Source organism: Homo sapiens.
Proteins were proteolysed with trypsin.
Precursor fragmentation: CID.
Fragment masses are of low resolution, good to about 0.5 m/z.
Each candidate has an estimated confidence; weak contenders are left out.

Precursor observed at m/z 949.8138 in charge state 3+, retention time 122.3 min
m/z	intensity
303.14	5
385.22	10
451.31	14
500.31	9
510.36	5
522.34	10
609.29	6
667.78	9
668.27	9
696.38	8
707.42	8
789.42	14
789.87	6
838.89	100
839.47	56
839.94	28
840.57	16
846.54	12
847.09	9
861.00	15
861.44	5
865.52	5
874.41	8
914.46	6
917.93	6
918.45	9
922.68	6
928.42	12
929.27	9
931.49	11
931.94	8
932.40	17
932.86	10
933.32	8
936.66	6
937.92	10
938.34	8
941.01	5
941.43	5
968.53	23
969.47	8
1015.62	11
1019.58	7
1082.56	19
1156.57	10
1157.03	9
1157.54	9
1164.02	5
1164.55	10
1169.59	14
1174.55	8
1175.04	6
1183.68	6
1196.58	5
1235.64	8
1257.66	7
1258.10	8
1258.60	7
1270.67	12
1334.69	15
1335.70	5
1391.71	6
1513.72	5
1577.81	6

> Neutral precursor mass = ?
By the relation M = (m/z − 1.00728) × 3, M is 2846.420 Da.

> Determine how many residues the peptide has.
Residues: 23.

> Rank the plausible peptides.
(tmtpro)-SGNLLETSEVGWTSNPEELDPIR
Match confidence: firm, 98%

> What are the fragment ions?
m/z 385.22: y3
m/z 500.31: y4
m/z 696.38: b11^2
m/z 789.42: b5 or b12^2
m/z 839.47: b13^2
m/z 874.41: b14-H2O^2
m/z 918.45: b6
m/z 931.49: b15-H2O^2
m/z 968.53: y8
m/z 969.47: y8 isotope
m/z 1019.58: b7
m/z 1082.56: y9
m/z 1169.59: y10
m/z 1174.55: b19^2
m/z 1235.64: b9
m/z 1270.67: y11
m/z 1334.69: b10
m/z 1335.70: b10 isotope
m/z 1391.71: b11
m/z 1513.72: y13
m/z 1577.81: b12